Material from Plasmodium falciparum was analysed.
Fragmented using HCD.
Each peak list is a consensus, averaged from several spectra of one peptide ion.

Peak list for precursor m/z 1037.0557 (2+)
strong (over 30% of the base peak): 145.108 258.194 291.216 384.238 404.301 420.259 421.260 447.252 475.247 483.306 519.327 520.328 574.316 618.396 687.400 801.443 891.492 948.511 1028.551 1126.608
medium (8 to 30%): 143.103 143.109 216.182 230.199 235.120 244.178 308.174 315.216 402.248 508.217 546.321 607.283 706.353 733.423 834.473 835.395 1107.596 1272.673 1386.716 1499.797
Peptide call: [iTRAQ4plex]-VAC[Carbamidomethyl]VINFPHGTDVVEK[iTRAQ4plex]
Chance of being right: 99%
Chemical formula: C87[13C]6H149N23[15N]2O26S; Share of listed intensity explained: 69%; Cleavages seen: 15 of 15; Residues whose order the peaks leave open: none
What each peak is: 145.108 = intact tag, 216.182 = a1+, 235.120 = int. PH, 244.178 = b1+, 291.216 = y1+, 315.216 = b2+, 402.248 = y2-H2O+, 420.259 = y2+, 447.252 = a3+, 475.247 = b3+, 508.217 = int. PHGTD, 519.327 = y3+, 546.321 = a4+, 574.316 = b4+, 607.283 = int. PHGTDV, 618.396 = y4+, 687.400 = b5+, 733.423 = y5+, 801.443 = b6+, 834.473 = y6+, 891.492 = y7+, 948.511 = b7+, 1028.551 = y8+, 1107.596 = y9-H2O+, 1272.673 = y10+, 1386.716 = y11+, 1499.797 = y12+